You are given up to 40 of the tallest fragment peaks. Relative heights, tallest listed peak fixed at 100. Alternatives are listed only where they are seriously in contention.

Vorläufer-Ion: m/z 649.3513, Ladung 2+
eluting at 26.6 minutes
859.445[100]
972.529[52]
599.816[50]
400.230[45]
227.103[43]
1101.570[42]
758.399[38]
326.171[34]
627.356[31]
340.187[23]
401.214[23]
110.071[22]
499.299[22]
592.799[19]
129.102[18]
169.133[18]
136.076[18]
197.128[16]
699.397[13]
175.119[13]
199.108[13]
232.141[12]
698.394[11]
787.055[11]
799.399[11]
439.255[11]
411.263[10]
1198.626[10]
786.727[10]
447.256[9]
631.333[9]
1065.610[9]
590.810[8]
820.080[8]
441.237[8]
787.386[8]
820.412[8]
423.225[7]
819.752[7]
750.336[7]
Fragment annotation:
* 169.133 = a2
* 175.119 = y1
* 197.128 = b2
* 199.108 = internal PE-CO
* 227.103 = internal PE
* 232.141 = y2
* 326.171 = b3
* 340.187 = internal PEI
* 400.230 = y4
* 411.263 = a4
* 439.255 = b4
* 441.237 = internal PEIT
* 499.299 = y5
* 590.810 = y11-H2O 2+
* 599.816 = y11 2+
* 627.356 = y6
* 758.399 = y7
* 799.399 = b7
* 859.445 = y8
* 972.529 = y9
* 1101.570 = y10
* 1198.626 = y11
Top hit: VPEITMQVPAGR
Confidence: firm
Molecular formula: C56H96N16O17S
Calculated mass: 1296.6860 Da
Cleavages seen: 10 of 11
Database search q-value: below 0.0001
Protein: Peptidase M60 domain-containing protein (Amuc_1514, B2ULE8)
Protein positions: 325-336
Neutral mass: 1296.688 Da

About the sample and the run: Species: Akkermansia muciniphila ATCC BAA-835. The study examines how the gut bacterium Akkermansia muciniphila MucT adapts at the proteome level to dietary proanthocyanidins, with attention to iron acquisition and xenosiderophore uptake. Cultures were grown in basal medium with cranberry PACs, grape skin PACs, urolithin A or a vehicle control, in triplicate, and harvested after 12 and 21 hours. The sample: strain: MucT (ATCC BAA-835); material: cells; medium: basal medium; treatment: vehicle control; time: 21 h. Enzymatic digestion was performed using trypsin. These are HCD spectra acquired on Orbitrap Exploris 480.